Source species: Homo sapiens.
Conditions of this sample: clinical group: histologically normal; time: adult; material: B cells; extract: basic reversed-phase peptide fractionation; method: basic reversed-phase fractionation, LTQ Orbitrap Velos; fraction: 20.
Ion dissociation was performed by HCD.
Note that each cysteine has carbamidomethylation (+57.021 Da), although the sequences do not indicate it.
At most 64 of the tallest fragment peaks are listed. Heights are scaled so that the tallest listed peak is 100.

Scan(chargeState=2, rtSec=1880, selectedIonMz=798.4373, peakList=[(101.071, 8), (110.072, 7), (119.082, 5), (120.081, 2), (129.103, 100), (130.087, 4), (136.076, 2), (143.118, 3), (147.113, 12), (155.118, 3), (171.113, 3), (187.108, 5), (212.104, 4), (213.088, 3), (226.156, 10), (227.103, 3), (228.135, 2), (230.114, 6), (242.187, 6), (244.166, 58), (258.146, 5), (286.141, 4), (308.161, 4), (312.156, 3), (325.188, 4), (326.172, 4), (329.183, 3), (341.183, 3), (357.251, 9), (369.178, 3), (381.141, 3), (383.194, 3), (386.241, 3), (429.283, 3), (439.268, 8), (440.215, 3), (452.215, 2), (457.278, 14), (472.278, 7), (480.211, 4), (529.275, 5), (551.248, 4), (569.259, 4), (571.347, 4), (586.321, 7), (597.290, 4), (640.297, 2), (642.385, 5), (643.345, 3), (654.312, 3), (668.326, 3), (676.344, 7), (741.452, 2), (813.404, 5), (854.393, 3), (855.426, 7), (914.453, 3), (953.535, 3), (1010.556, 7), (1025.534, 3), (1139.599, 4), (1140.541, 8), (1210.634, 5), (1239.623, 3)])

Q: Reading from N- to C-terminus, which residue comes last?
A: K, lysine.

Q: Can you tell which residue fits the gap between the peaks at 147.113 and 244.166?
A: The gap equals 97.053 and corresponds to proline (P), which has a residue mass of 97.053.

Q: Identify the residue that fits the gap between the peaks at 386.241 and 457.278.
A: Difference 71.037, in line with alanine (A) (residue mass 71.037).

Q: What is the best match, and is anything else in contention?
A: SGLKAEGPDVAVDLPK
Confidence: 0.99

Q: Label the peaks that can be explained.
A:
ion	m/z
y1-18	129.103
y1-17	130.087
y1	147.113
y2-18	226.156
y2	244.166
b3	258.146
internal DVA	286.141
internal PDV	312.156
internal DLP	326.172
internal KAE	329.183
y3	357.251
internal GPDV	369.178
internal PDVA	383.194
b4	386.241
a5	429.283
b5-18	439.268
b5	457.278
y4	472.278
y5	571.347
b6	586.321
internal PDVAVD	597.290
y6	642.385
b7	643.345
y7	741.452
b9	855.426
y9	953.535
y10	1010.556
b11	1025.534
y11	1139.599
y12	1210.634
b13	1239.623

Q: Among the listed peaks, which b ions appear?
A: b3, b4, b5, b6, b7, b9, b11 and b13.

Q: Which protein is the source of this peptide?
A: Neuroblast differentiation-associated protein AHNAK (AHNAK, Q09666), residues 3485 to 3500.

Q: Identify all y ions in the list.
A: y1, y2, y3, y4, y5, y6, y7, y9, y10, y11 and y12.